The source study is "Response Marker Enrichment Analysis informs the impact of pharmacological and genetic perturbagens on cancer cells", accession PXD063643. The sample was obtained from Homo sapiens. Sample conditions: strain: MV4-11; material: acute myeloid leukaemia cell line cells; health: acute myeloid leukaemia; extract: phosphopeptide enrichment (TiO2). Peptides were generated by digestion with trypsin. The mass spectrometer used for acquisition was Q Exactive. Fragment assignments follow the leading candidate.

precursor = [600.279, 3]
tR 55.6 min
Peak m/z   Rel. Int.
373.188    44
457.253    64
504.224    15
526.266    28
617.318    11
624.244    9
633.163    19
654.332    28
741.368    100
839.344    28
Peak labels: 373.188 [b3]; 457.253 [y4]; 504.224 [b4]; 526.266 [y5-H3PO4]; 617.318 [b5]; 624.244 [y5]; 654.332 [y6-H3PO4]; 741.368 [y7-H3PO4]; 839.344 [y7]
Putative peptide: C(cam)LVMLETLSQS(ph)PQGR - 99%
Modifications: carbamidomethylation on C1 and phosphorylation on S11
Elemental formula: C71H124N21O27PS2
Theoretical neutral mass: 1797.8155 Da
Matched intensity: 94%
Bonds covered: 6 of 14
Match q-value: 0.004
Measured neutral mass: 1797.815 Da
Peptide ends: one end was not made by the enzyme